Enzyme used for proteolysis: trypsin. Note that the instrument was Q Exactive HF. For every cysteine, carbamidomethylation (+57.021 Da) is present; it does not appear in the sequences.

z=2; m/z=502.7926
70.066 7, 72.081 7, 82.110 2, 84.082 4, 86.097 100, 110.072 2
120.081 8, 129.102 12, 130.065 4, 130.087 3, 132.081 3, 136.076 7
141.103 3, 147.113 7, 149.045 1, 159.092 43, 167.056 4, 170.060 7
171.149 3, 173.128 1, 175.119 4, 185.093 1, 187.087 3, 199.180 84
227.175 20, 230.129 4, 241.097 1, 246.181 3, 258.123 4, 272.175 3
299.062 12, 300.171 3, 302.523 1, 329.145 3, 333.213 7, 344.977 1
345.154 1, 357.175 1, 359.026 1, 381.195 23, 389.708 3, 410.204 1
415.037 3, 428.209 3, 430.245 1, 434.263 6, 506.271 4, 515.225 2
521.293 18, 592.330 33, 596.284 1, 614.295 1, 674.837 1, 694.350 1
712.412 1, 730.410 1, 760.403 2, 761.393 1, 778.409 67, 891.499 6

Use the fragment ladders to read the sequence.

Since the precursor at m/z 502.7926 has charge 2+, its neutral mass is 1003.571 Da.

Start at 19.018 (water plus a proton) and follow the y series from the C-terminus:
y1 147.113: +128.095 = K
y2 246.181: +99.068 = V
y3 333.213: +87.032 = S
y4 434.263: +101.050 = T
y5 521.293: +87.030 = S
y6 592.330: +71.037 = A
y7 778.409: +186.079 = W
y8 891.499: +113.090 = L/I
Mass difference, last y ion to MH+: 113.08 = L/I

The peptide assignment is LLWASTSVK, for which the calculated mass is 1003.570 Da. Caveat: nothing in these steps tells L from I.

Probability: 99%
Peak annotations: 72.081 is imm. V; 84.082 is imm. K-NH3; 86.097 is imm. L/I; 129.102 is y1-H2O; 130.087 is y1-NH3; 147.113 is y1; 159.092 is imm. W; 199.180 is a2; 227.175 is b2; 230.129 is int(WA-CO); 246.181 is y2; 258.123 is int(WA); 272.175 is int(LW-CO); 300.171 is int(LW); 333.213 is y3; 345.154 is int(WAS); 381.195 is y7-NH3^2; 389.708 is y7^2; 434.263 is y4; 521.293 is y5; 592.330 is y6; 760.403 is y7-H2O; 778.409 is y7; 891.499 is y8